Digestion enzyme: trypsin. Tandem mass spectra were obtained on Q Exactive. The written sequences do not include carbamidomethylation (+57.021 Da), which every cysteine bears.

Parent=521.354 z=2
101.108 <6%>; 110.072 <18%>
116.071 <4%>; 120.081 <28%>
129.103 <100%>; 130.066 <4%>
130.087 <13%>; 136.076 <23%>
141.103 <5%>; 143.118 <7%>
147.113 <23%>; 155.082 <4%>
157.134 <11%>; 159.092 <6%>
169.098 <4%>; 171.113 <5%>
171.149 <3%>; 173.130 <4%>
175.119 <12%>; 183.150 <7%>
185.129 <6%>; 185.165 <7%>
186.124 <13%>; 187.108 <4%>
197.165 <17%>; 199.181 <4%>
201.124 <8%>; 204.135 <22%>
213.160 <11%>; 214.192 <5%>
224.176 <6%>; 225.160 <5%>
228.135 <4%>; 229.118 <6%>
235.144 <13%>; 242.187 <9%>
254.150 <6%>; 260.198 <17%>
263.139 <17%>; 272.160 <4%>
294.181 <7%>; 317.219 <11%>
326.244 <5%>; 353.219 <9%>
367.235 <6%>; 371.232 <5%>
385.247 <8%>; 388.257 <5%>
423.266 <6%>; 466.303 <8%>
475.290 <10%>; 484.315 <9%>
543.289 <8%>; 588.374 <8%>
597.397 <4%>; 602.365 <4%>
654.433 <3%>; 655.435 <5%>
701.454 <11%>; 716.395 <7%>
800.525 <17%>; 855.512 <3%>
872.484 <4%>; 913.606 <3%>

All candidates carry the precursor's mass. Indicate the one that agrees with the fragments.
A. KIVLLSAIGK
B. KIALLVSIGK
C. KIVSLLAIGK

KIVLLSAIGK, choice A. Matches (b and y ions) = 10 for A, 6 for B and 8 for C.

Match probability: 99%
Interpreted peaks:
101.108,a1
129.103,y1-H2O
130.087,y1-NH3
147.113,y1
186.124,y2-H2O
187.108,y2-NH3
204.135,y2
214.192,a2
224.176,b2-H2O
225.160,b2-NH3
242.187,b2
254.150,int LSA-H2O
272.160,int LSA
317.219,y3
326.244,int IVL
371.232,y4-NH3
385.247,int LLSA
388.257,y4
475.290,y5
588.374,y6
701.454,y7
800.525,y8
913.606,y9